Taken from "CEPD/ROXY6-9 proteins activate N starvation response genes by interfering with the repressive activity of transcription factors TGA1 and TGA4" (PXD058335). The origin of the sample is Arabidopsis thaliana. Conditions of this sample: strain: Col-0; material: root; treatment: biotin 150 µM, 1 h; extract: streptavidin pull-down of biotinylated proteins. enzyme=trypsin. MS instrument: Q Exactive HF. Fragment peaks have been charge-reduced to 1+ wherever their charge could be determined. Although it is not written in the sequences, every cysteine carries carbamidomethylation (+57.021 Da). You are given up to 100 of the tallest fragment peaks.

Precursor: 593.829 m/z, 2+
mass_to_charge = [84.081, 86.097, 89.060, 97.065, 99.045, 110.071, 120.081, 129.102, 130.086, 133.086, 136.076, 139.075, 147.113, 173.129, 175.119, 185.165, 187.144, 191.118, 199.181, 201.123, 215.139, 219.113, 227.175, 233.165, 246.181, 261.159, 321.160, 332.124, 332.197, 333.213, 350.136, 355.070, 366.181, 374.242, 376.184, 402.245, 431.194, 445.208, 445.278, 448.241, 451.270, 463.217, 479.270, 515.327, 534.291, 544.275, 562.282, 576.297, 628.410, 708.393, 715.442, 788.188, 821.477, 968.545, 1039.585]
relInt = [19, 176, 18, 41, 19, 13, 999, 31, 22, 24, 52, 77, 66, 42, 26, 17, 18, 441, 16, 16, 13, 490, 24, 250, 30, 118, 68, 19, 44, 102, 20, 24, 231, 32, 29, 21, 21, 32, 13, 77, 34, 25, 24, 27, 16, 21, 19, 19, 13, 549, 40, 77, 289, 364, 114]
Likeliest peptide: FAFILFDSVK (prob. 0.99)
Formula: C60H87N11O14 | Calculated mass: 1185.6434 Da | Matched intensity: 86% | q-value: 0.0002
Interpreted peaks: 120.081 immonium F, 708.393 y6, 219.113 b2, 191.118 a2, 968.545 y8, 821.477 y7, 233.165 internal FI-CO, 366.181 b3, 86.097 immonium L/I, 261.159 internal FI, 1039.585 y9, 333.213 y3, 448.241 y4, 147.113 y1, 332.197 internal AFI, 451.270 a4, 374.242 internal FIL, 129.102 y1-H2O, 246.181 y2, 376.184 internal LFD, 463.217 internal LFDS, 479.270 b4, 227.175 internal IL, 130.086 y1-NH3, 350.136 internal FDS, 332.124 internal FDS-H2O, 84.081 immonium K-NH3, 199.181 internal IL-CO, 445.278 internal AFIL